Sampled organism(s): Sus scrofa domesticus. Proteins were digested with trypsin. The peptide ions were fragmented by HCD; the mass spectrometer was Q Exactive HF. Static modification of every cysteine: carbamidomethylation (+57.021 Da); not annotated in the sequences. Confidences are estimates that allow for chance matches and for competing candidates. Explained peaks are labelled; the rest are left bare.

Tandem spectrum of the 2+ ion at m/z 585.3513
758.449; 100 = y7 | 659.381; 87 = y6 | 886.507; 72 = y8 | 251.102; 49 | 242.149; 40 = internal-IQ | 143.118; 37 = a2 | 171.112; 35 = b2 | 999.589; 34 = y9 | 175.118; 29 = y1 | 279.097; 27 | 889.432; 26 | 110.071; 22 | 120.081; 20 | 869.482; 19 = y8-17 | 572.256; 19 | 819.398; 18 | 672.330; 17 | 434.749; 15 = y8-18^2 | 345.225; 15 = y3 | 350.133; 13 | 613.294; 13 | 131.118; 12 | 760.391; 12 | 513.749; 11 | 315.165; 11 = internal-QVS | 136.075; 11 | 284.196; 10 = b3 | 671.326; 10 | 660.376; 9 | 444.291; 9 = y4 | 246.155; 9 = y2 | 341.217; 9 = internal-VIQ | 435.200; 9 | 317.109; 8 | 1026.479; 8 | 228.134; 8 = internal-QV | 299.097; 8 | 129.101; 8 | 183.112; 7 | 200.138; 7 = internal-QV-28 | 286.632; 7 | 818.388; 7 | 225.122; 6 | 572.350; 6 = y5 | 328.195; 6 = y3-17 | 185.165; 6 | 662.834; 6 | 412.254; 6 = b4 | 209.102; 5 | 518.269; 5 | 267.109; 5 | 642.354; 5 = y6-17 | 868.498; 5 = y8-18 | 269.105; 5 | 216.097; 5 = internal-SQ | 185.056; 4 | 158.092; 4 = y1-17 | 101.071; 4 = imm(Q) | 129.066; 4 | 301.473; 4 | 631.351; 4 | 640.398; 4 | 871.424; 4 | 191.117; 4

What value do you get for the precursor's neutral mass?
Evaluating 2 × (m/z − 1.00728) gives 1168.688 Da.

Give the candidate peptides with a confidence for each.
AVIQVSQVVAR
Certainty: confident, 99%

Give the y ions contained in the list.
y1, y2, y3, y4, y5, y6, y7, y8 and y9.

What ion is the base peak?
The identity of the m/z 758.449 peak is y7: the last 7 residues (VSQVVAR), charge 1+.

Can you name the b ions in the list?
b2, b3 and b4.